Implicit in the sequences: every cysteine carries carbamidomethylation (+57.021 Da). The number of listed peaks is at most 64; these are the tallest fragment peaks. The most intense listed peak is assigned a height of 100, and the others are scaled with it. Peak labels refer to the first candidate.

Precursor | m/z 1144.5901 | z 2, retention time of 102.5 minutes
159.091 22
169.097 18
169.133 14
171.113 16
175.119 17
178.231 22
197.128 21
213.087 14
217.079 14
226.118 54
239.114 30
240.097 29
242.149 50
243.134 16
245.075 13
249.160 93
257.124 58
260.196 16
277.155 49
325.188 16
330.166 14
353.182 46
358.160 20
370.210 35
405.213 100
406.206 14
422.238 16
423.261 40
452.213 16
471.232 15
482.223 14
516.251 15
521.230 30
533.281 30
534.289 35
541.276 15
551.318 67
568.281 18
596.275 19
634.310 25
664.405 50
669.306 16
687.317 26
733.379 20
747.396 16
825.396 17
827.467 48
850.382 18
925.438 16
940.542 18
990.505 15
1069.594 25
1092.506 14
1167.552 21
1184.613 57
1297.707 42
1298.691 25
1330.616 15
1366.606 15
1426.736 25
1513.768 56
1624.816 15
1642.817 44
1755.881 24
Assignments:
  260.196 y2 +IK
  423.261 y3 +Y
  551.318 y4 +Q
  664.405 y5 +I
  827.467 y6 +Y
  940.542 y7 +L
  1069.594 y8 +E
  1184.613 y9 +D
  1297.707 y10 +I
  1426.736 y11 +E
  1513.768 y12 +S
  1642.817 y13 +E
  1755.881 y14 +L
  277.155 b2 +YL
  405.213 b3 +Q
  533.281 b4 +Q
  534.289 y4-NH3
  1624.816 y13-H2O
  516.251 b4-NH3
  1330.616 b11-H2O
  249.160 a2
  242.149 LQ internal
  243.134 LE internal
  245.075 DE internal
  257.124 QQ internal
  330.166 LES internal
  358.160 EID internal
  370.210 LQQ internal
Match: YLQQLESEIDELYIQYIK
Confidence: 99%
Mods: none; Molecular formula: C106H162N22O34; Error: +1.4 ppm; Cleavages seen: 15 of 17; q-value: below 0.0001

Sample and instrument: The sample comes from Mus musculus. Recorded for this sample: strain: C57; material: sensorimotor cortex homogenate; treatment: alpha-synuclein preformed fibrils; time: 3 months post-injection; extract: phosphopeptide enrichment (PolyMAC). Cleaved with trypsin. Fragmentation was carried out by HCD, with Orbitrap Fusion Lumos as the instrument.